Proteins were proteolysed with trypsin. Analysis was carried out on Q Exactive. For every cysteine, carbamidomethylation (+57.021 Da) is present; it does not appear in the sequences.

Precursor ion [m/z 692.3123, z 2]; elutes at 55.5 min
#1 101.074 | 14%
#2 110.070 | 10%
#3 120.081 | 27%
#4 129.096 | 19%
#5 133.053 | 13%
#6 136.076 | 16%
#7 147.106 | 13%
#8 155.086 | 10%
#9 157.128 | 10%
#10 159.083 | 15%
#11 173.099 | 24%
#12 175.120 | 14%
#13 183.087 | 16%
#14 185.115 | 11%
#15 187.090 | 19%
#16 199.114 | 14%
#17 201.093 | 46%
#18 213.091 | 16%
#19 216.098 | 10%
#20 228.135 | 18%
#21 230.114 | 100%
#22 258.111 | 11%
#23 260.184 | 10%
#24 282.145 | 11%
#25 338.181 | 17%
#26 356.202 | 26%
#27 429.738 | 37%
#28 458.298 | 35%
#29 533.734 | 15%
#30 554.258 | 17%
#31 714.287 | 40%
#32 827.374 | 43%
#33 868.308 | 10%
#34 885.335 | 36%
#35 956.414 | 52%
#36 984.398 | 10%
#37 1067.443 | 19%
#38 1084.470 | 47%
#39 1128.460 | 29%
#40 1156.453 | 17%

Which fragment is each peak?
y1 (175.12) | y2 (338.18) | y4 (554.26) | y5 (714.29) | y6 (827.37) | y7 (956.41) | y8 (1084.47) | y8-NH3 (1067.44) | y8-H2O^2 (533.73) | b3-H2O (282.15) | Y immonium (136.08)

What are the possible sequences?
EAVQELCSEYR, probability 99%

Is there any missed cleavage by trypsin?
There are none.